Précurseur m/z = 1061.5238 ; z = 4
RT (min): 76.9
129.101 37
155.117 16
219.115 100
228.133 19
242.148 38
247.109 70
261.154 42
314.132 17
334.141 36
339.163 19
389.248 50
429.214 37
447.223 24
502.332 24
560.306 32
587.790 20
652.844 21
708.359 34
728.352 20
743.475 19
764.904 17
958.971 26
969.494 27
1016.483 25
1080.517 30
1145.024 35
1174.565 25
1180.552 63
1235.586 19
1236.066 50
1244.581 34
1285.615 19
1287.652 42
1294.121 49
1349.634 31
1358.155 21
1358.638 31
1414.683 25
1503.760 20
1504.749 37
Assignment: M[Oxidation]VSLLQEKNDLQLQVQAEQDNLADAEERC[Carbamidomethyl]DQLIKNK
How sure: fairly confident
Other contenders: nothing close
Mods: oxidation on M1 and carbamidomethylation on C29
Calculated mass: 4242.0897 Da
Matched intensity: 88%
Species: Homo sapiens
Neutral mass: 4242.066 Da
Identified fragments: a2 at 219.115; b2 at 247.109; y20 2+ at 1180.552; y3 at 389.248; y21-NH3 2+ at 1236.066; y22 2+ at 1294.121; y2 at 261.154; b11 at 1287.652; int. LQ at 242.148; y1-H2O at 129.101; b4-H2O at 429.214; b3 at 334.141; y19 2+ at 1145.024; y21 2+ at 1244.581; b12 2+ at 708.359; b5 at 560.306; y23-NH3 2+ at 1349.634; y18 2+ at 1080.517; b17-NH3 2+ at 969.494; y16 2+ at 958.971; b10 at 1174.565; y17 2+ at 1016.483; y24 2+ at 1414.683; y4 at 502.332; b4 at 447.223; y23 2+ at 1358.155; b10 2+ at 587.790; y12 at 1503.760; y21-H2O 2+ at 1235.586; int. QV at 228.133; y6 at 743.475; b33 3+ at 1285.615; b13 2+ at 764.904

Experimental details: The sample comes from Homo sapiens. Protease used: trypsin. Ion dissociation was performed by HCD.